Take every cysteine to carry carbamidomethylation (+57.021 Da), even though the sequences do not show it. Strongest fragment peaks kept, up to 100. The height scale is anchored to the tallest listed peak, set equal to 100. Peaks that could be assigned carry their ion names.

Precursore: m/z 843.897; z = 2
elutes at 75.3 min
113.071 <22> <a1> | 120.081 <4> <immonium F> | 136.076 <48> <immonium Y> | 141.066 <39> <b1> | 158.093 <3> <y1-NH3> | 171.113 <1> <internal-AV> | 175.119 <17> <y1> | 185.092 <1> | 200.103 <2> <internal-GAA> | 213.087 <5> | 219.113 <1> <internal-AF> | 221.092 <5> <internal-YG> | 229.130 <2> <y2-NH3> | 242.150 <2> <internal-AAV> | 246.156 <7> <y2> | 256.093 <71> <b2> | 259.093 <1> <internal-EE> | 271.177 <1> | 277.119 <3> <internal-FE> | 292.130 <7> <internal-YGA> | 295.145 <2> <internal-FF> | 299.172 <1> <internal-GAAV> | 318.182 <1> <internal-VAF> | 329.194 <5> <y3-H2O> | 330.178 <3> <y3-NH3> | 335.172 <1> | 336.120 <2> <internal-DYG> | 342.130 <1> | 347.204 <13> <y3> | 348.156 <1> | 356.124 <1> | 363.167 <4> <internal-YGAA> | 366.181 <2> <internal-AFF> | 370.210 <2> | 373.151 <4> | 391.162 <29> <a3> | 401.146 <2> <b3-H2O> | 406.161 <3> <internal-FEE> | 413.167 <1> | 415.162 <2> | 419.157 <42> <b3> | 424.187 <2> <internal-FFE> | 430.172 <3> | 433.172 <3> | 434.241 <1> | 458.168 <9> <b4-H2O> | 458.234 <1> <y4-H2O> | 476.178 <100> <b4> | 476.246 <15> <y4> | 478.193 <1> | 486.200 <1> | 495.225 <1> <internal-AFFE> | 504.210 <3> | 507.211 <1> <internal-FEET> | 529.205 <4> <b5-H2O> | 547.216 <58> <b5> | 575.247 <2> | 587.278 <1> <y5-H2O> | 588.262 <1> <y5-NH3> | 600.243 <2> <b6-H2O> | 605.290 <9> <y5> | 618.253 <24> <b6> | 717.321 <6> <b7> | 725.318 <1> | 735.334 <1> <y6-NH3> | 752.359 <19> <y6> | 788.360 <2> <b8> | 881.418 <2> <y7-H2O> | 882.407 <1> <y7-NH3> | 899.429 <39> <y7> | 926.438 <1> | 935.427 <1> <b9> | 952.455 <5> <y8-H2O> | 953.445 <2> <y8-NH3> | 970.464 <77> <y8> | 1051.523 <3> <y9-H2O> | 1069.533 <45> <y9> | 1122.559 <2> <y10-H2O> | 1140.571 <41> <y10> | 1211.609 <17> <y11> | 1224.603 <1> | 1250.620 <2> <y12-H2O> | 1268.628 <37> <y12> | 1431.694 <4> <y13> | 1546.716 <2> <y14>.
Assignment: [+43.0058]-PDYGAAVAFFEETAR, probability 99%
Chemical formula: C76H107N19O25 | Intensity explained: 96% | Protein: Aminoacylase-1 (ACY1, Q03154) | Protein's organism: Homo sapiens | Neutral mass: 1685.779 Da | Residues the ladder does not order: none

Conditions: The sample material stems from Homo sapiens. Recorded for this sample: clinical group: histologically normal; time: adult; material: kidney; extract: basic reversed-phase peptide fractionation; method: basic reversed-phase fractionation, LTQ Orbitrap Velos; fraction: 12. Protease for the digest: trypsin. Fragmentation: HCD.